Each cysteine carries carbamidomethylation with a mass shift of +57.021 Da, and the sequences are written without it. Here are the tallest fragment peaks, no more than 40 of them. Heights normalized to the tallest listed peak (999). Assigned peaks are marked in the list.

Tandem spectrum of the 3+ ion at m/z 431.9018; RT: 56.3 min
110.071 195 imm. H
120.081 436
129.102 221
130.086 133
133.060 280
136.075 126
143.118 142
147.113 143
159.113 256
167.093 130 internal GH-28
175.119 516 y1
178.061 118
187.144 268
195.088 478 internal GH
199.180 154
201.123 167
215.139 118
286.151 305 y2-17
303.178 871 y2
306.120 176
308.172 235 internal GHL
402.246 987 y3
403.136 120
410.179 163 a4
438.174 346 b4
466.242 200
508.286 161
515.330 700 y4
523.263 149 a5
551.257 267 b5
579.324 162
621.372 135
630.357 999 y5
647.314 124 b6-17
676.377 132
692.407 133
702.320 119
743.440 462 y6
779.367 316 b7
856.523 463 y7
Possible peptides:
#1 DQGHLIDLVQR - 0.99
Formula: C55H92N18O18
Precursor error: -0.1 ppm
Matched intensity: 66%
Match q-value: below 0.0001
Organism: Pisum sativum
Neutral mass: 1292.684 Da
Order taken from the database: D1-H4

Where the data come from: Derived from Lathyrus oleraceus. The sample: material: chloroplast membrane fraction; extract: sucrose gradient membrane fraction, in-gel tryptic digest. Enzyme used for proteolysis: trypsin. The instrument used was Orbitrap Eclipse.